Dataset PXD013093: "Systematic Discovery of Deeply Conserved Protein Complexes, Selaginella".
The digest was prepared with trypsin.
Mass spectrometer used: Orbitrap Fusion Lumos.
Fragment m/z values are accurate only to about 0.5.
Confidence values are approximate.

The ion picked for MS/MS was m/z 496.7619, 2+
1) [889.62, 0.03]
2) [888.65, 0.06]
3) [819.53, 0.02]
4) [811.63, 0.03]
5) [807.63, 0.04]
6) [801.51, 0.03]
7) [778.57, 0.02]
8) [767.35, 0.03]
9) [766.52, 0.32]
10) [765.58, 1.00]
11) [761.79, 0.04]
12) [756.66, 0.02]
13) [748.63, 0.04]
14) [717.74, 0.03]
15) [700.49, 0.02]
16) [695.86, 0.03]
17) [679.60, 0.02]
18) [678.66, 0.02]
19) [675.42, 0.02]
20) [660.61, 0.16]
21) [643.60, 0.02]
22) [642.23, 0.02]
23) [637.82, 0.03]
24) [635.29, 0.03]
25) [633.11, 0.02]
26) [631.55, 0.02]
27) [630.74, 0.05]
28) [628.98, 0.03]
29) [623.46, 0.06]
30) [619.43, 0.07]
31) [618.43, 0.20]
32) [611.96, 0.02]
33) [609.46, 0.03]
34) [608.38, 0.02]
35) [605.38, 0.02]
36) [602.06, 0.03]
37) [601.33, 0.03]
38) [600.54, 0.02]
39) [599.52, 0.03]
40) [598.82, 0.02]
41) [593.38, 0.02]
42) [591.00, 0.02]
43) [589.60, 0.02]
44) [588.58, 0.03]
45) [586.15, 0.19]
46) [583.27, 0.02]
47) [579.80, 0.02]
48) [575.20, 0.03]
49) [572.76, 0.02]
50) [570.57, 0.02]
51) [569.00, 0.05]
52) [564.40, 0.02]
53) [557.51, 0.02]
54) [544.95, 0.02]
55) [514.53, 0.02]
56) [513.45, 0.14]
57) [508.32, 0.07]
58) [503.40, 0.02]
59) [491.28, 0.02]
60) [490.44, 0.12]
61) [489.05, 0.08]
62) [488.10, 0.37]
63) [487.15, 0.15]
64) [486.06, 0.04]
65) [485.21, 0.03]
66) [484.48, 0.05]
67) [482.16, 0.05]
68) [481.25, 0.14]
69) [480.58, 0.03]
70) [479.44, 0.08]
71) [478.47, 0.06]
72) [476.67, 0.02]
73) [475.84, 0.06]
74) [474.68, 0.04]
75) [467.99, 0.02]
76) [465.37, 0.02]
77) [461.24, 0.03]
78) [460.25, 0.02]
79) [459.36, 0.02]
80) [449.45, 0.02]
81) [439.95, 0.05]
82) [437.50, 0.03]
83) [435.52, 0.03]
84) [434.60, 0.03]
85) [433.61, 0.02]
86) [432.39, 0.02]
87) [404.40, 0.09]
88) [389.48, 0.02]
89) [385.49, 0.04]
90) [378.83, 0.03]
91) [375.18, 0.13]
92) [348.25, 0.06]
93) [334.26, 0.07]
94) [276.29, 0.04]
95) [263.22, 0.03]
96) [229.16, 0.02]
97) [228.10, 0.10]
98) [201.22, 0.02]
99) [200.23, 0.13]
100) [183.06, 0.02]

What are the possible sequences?
NLFDNLTR
Assignment confidence: very high, 99%
Runners-up: none found

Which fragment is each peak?
765.58 y6+, 488.10 p-H2O++, 766.52 y6+ isotope, 618.43 y5+, 200.23 a2+, 375.18 b3+, 490.44 b4+, 228.10 b2+, 619.43 y5+ isotope, 276.29 y2+, 801.51 b7-NH3+, 389.48 y3+, 700.49 b6-NH3+, 503.40 y4+, 491.28 b4+ isotope

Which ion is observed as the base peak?
For m/z 765.58, the assignment is y6+: the last 6 residues (FDNLTR), charge 1+.

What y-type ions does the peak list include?
y2, y3, y4, y5 and y6.